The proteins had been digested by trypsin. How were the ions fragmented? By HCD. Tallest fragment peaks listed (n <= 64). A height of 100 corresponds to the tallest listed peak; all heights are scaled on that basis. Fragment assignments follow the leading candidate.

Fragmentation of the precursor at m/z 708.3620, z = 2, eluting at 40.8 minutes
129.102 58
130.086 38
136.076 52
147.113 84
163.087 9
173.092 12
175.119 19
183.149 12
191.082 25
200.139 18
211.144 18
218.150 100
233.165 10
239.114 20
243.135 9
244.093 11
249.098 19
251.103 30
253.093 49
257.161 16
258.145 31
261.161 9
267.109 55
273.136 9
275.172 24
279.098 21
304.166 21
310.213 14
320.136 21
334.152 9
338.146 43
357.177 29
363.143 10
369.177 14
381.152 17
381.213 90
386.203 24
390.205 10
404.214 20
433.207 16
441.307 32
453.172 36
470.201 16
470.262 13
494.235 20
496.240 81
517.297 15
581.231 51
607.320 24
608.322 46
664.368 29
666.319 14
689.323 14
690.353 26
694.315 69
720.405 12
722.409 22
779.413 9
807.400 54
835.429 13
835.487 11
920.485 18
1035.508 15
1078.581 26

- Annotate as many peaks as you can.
  129.102 -> y1-H2O; 130.086 -> y1-NH3; 136.076 -> imm Y; 147.113 -> y1; 173.092 -> a2; 200.139 -> y2-H2O; 218.150 -> y2; 239.114 -> int(EH-CO); 244.093 -> int(DQ); 249.098 -> int(EH-H2O); 251.103 -> int(N[Deamidated]Y-CO); 253.093 -> int(HD); 267.109 -> int(EH); 279.098 -> int(N[Deamidated]Y); 320.136 -> b3-H2O; 338.146 -> b3; 357.177 -> int(DQL); 381.152 -> int(HDQ); 381.213 -> y3; 453.172 -> b4; 470.262 -> int(DQLL); 494.235 -> int(HDQL); 496.240 -> y4; 581.231 -> b5; 608.322 -> y10 2+; 666.319 -> a6; 694.315 -> b6; 722.409 -> y6; 807.400 -> b7; 835.487 -> y7; 920.485 -> b8; 1035.508 -> b9; 1078.581 -> y9

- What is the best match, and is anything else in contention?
  AEHDQLLLN[Deamidated]YAK, almost certain, 99%

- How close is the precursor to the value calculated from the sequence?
  The calculated m/z comes out at 708.3619, for an error of +0.1 ppm.

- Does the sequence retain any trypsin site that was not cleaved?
  Count: 0.

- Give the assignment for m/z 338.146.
  m/z: 338.146 | Ion: b3 | Description: the first 3 residues (AEH), charge 1+